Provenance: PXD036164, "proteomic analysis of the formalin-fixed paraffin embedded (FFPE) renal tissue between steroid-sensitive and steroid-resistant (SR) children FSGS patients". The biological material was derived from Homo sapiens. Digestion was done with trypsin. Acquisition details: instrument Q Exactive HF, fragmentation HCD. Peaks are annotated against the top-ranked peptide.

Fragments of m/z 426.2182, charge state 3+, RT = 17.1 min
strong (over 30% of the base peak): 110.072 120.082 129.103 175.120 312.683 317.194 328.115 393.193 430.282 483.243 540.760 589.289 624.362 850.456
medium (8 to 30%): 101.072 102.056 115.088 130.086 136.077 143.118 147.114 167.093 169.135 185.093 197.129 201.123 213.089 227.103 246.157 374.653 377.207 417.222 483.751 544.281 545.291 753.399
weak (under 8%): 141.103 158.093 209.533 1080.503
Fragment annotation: 175.120 (y1 +R) | 246.157 (y2 +A) | 317.194 (y3 +A) | 430.282 (y4 +L) | 624.362 (y5 +H[Carbamidomethyl]) | 312.683 (y5²⁺) | 753.399 (y6 +E) | 377.207 (y6²⁺) | 850.456 (y7 +P) | 483.243 (y8²⁺ +D) | 1080.503 (y9 +D) | 540.760 (y9²⁺) | 589.289 (y10²⁺ +P) | 393.193 (y10³⁺) | 197.129 (b2 +VP) | 158.093 (y1-NH3) | 417.222 (y7-NH3²⁺) | 169.135 (a2) | 185.093 (int. PD-CO) | 213.089 (int. PD) | 227.103 (int. PE) | 328.115 (int. PDD) | 102.056 (Imm-E) | 110.072 (Imm-H)
Likeliest peptide: VPDDPEH[Carbamidomethyl]LAAR
Estimated confidence: 90%
Chemical formula: C54H85N17O19
Intensity explained: 70%
Bonds covered: 10 of 10
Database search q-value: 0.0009
Precursor neutral mass: 1275.633 Da
Stretches of unproven order: none